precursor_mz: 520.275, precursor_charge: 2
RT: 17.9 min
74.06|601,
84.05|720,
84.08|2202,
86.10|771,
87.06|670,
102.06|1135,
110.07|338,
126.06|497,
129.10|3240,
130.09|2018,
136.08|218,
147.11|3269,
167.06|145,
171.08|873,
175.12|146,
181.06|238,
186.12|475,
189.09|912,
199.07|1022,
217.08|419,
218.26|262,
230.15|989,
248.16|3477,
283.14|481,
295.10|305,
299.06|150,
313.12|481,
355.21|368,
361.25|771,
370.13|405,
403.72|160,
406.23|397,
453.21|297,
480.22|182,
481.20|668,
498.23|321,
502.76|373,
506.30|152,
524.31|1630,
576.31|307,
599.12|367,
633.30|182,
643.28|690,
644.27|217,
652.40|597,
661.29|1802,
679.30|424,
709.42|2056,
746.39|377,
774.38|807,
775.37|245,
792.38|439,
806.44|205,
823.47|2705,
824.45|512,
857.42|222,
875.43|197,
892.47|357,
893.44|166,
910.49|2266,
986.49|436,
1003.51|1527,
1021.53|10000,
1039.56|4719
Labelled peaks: 74.06 (Imm-T), 84.05 (Imm-E-H2O), 84.08 (Imm-K-NH3), 86.10 (Imm-L/I), 87.06 (Imm-N), 102.06 (a(1)), 129.10 (y(1)-H2O), 130.09 (y(1)-NH3), 136.08 (Imm-Y), 147.11 (y(1)), 186.12 (int GK), 189.09 (a(2)), 199.07 (b(2)-H2O), 217.08 (b(2)), 230.15 (y(2)-H2O), 248.16 (y(2)), 313.12 (b(3)-H2O), 355.21 (y(6)(2+)), 361.25 (y(3)), 370.13 (b(4)-H2O), 403.72 (y(7)-NH3(2+)), 498.23 (b(5)-H2O), 506.30 (y(4)-H2O), 524.31 (y(4)), 652.40 (y(5)), 661.29 (b(6)-H2O), 679.30 (b(6)), 709.42 (y(6)), 774.38 (b(7)-H2O), 775.37 (b(7)-NH3), 792.38 (b(7)), 806.44 (y(7)-NH3), 823.47 (y(7)), 875.43 (b(8)-H2O), 893.44 (b(8)), 910.49 (y(8))
Peptide matches:
- ESNGKYITK, 99%
Calculated monoisotopic mass: 1038.5346 Da
Cleavages seen: 8 of 8
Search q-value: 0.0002
Protein: Glucose-6-phosphate isomerase (GPI, P06744)
Residues: 358-366
Order not shown by the fragments: none

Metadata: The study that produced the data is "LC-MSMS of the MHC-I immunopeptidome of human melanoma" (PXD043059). The material is from Homo sapiens. Conditions of this sample: extract: MHC class I immunoprecipitated peptides. The peptides were measured without protease digestion. Spectra from orbitrap.